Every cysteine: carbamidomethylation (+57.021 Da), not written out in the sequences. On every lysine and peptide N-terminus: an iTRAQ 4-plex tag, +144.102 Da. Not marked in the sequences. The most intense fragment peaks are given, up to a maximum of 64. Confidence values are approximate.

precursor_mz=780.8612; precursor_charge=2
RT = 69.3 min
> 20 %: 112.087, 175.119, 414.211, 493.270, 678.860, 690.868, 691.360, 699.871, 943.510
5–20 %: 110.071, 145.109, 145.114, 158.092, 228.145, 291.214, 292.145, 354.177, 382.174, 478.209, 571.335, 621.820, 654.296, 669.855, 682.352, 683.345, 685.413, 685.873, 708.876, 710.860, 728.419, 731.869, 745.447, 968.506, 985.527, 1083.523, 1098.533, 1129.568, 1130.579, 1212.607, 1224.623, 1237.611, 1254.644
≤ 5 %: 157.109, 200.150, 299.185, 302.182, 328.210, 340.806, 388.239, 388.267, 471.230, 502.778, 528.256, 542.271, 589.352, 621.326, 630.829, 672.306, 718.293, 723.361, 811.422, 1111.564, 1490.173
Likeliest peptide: M[Oxidation]ADGGGS[Phospho]PFLGRR - fairly confident, 90%
Mods: oxidation on M1 and phosphorylation on S7 | Chemical formula: C59[13C]3H102N20[15N]O22PS | Calculated mass: 1559.7038 Da | Precursor error: +2.6 ppm | Matched intensity: 43% | Backbone bonds with an ion: 5 of 12 | Protein match: Vinexin (Sorbs3, Q9R1Z8) | Protein's organism: Mus musculus
Peak assignments: Imm-R-17 112.087 | whole tag 145.109 | y1-18 157.109 | y1-17 158.092 | y1 175.119 | b1 292.145 | b2-64 299.185 | y3 388.239 | b3-64 414.211 | b4-64 471.230 | b3 478.209 | y10-98^2+ 493.270 | b5-64 528.256 | int. PFLGR 571.335 | b7-98 718.293 | y6-17 728.419 | precursor-98^2+ 731.869 | y6 745.447 | y10-98 985.527

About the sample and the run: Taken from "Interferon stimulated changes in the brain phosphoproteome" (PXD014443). The sample comes from Mus musculus. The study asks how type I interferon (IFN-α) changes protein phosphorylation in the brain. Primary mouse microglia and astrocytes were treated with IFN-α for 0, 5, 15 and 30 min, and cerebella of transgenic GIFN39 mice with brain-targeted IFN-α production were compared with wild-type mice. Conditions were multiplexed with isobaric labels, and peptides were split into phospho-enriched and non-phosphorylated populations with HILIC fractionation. Enzyme: trypsin. Instrument of acquisition: Q Exactive.